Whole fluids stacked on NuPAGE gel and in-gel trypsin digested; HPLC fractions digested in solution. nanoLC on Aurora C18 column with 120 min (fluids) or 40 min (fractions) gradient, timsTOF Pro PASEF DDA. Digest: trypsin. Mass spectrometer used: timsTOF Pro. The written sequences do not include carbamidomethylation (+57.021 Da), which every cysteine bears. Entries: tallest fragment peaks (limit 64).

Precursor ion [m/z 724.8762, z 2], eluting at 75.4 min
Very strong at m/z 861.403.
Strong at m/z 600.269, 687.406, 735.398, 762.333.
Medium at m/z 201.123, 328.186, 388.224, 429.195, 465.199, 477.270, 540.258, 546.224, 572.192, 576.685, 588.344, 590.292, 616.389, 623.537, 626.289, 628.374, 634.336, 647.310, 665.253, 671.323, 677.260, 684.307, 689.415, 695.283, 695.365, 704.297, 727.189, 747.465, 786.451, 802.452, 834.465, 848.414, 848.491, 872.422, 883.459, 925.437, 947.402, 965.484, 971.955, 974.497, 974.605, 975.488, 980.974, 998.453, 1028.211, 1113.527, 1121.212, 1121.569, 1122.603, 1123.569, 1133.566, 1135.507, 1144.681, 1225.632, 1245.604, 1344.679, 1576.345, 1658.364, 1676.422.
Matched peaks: 388.224 -> y4; 590.292 -> y6 +SD; 647.310 -> y7 +G; 762.333 -> y8 +D; 861.403 -> y9 +V; 974.497 -> y10 +L; 1121.569 -> y11 +F; 328.186 -> b3 +DIV; 588.344 -> b5 +FL; 687.406 -> b6 +V; 201.123 -> a2
Sequence: DIVFLVDGSDGVGR
Chance of being right: 99%
PTMs: none | Molecular formula: C63H101N17O22 | Theoretical neutral mass: 1447.7307 Da | Error: +4.9 ppm | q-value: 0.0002 | Measured neutral mass: 1447.738 Da